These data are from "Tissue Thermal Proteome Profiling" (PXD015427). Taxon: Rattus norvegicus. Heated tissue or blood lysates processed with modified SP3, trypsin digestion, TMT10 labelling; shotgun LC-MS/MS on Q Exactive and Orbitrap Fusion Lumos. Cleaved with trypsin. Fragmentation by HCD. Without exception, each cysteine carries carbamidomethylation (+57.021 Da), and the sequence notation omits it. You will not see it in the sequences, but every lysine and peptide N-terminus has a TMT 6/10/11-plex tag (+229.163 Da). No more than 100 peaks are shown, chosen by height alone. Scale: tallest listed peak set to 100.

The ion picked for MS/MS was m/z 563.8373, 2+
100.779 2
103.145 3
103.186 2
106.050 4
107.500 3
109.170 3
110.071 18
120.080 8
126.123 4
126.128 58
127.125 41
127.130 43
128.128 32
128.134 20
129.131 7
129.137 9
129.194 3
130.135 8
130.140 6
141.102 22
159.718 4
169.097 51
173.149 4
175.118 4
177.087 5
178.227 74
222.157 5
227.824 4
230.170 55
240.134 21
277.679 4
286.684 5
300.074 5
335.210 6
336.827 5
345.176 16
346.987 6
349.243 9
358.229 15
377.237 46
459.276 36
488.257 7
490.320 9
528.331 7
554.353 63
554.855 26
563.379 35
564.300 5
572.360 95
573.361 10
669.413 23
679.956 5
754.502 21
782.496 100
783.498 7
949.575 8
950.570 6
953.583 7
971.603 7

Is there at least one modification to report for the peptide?
No reportable modification.

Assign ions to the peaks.
| m/z | ion |
|---|---|
| 106.050 | y1 +S |
| 177.087 | y2 +A |
| 345.176 | y4 +PA |
| 358.229 | b1 +Q |
| 459.276 | b2 +T |
| 572.360 | b3 +L |
| 669.413 | b4 +P |
| 782.496 | b5 +L |
| 554.353 | b3-H2O |
| 754.502 | a5 |
| 141.102 | internal PA-CO |
| 169.097 | internal PA |
| 240.134 | internal PAA |
| 230.170 | whole tag |
| 126.123 | reporter ion |
| 126.128 | reporter ion |
| 127.125 | reporter ion |
| 127.130 | reporter ion |
| 128.128 | reporter ion |
| 128.134 | reporter ion |
| 129.131 | reporter ion |
| 129.137 | reporter ion |
| 130.135 | reporter ion |
| 130.140 | reporter ion |
| 573.361 | b3 13C |
| 783.498 | b5 13C |

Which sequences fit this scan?
QTLPLPAAS
Estimated probability: 0.99

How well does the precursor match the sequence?
Calculated m/z: 563.8371; error: +0.3 ppm.

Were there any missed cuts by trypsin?
No, none.